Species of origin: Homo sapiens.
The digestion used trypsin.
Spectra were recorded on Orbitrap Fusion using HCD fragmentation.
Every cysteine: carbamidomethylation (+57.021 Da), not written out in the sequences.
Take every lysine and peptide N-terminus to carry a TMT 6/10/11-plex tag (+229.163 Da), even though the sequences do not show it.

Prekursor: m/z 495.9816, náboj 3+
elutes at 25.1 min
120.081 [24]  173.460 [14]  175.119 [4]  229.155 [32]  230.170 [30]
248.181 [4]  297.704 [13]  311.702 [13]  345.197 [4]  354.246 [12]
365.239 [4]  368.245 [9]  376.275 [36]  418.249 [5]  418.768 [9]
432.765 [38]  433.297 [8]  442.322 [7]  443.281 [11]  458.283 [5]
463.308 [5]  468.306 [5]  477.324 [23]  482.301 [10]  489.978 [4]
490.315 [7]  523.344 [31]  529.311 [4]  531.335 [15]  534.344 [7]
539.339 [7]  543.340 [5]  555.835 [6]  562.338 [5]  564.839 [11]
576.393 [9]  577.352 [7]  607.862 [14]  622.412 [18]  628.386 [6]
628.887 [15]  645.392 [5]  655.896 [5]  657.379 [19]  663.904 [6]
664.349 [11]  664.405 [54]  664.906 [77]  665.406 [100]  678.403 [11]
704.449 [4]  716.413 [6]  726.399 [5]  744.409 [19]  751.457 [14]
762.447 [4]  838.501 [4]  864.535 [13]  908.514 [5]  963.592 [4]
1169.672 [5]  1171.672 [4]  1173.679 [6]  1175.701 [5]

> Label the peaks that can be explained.
376.275 y1; 523.344 y2; 368.245 y4^2; 864.535 y5; 432.765 y5^2; 311.702 b3^2; 963.592 b6; 482.301 b6^2; 555.835 b7^2; 489.978 parent-18^3; 120.081 imm. F; 230.170 intact tag; 490.315 parent-18^3 M+1

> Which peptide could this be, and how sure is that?
#1 VHREVIFK (very likely)
Likely also present: STLFTQVTK, charge 3, m/z 494.97; its peaks: 418.249 b2; 477.324 y2; 531.335 b3; 576.393 y3; 678.403 b4; 704.449 y4